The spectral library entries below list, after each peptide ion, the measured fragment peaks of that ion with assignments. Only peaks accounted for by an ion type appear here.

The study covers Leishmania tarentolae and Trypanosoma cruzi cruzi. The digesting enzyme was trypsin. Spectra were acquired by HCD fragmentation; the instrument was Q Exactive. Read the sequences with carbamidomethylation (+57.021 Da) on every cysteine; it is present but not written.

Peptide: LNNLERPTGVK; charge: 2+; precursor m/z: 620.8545
86.0970	100	Imm-L/I
87.0558	9	Imm-N
129.1024	41	y1-18
130.0864	48	y1-17
147.1129	78	y1
200.1393	16	a2
211.1078	16	b2-17
228.1344	62	b2
229.0933	10	NN internal
246.1820	10	y2
286.1506	2	ER internal
303.2022	10	y3
314.1831	2	a3
325.1495	7	b3-17
342.1775	26	b3
404.2515	3	y4
427.2675	4	a4
455.2622	4	b4
501.3036	14	y5
507.2921	7	y9(2+)
555.8029	3	y10-17(2+)
564.3136	20	y10(2+)
584.3068	2	b5
612.3433	14	precursor-17(2+)
657.4033	18	y6
740.4036	10	b6
768.4297	6	y7-18
786.4479	32	y7
882.4951	4	y8-17
899.5323	22	y8
910.5128	3	a8
938.5052	4	b8
978.5123	6	b9-17
995.5334	19	b9
1013.5741	39	y9
1066.5999	21	a10
1077.5737	3	b10-17
1094.5927	24	b10
1110.5914	7	y10-17
1127.6121	14	y10
Confidence in the match: 99%

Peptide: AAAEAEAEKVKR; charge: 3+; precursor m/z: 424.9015
102.0556	16	Imm-E
112.0877	4	Imm-R-17
115.0871	100	a2
143.0818	75	b2
173.0925	25	AE-28 internal
175.1192	16	y1
201.0870	37	AE internal
272.1246	13	AAE internal
303.2110	4	y2
401.1688	4	AEAE internal
402.2819	8	y3
465.7714	5	y8(2+)
530.3777	7	y4
565.8109	11	y10(2+)
659.4225	8	y5
730.4592	19	y6
859.5010	8	y7
930.5336	12	y8
Confidence in the match: 99%

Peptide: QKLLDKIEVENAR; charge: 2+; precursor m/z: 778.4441
175.1202	34	y1
239.1496	86	b2-18
240.1343	91	b2-17
353.2175	32	b3-17
370.2449	93	b3
489.2420	34	y4
588.3202	38	y5
717.3545	94	y6
830.4362	85	y7
958.5304	100	y8
1073.5636	61	y9
1186.6429	62	y10
1299.7366	37	y11
1300.7362	38	y11 13C
Confidence in the match: 99%

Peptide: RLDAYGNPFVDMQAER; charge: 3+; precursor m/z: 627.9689
136.0757	42	Imm-Y
172.0716	8	GN internal
175.1192	17	y1
217.1336	29	PF-28 internal
245.1284	12	PF internal
375.1984	8	y3
385.2162	7	b3
395.6961	5	b7(2+)
456.2572	10	b4
486.2252	4	y4-17
503.2562	9	y4
619.3183	11	b5
634.2988	29	y5
676.3405	18	b6
749.3243	58	y6
762.3940	9	a7
773.3549	4	b7-17
790.3845	100	b7
848.3939	53	y7
995.4622	15	y8
1006.5126	5	a9
1034.5044	8	b9
1092.5032	6	y9
Confidence in the match: 99%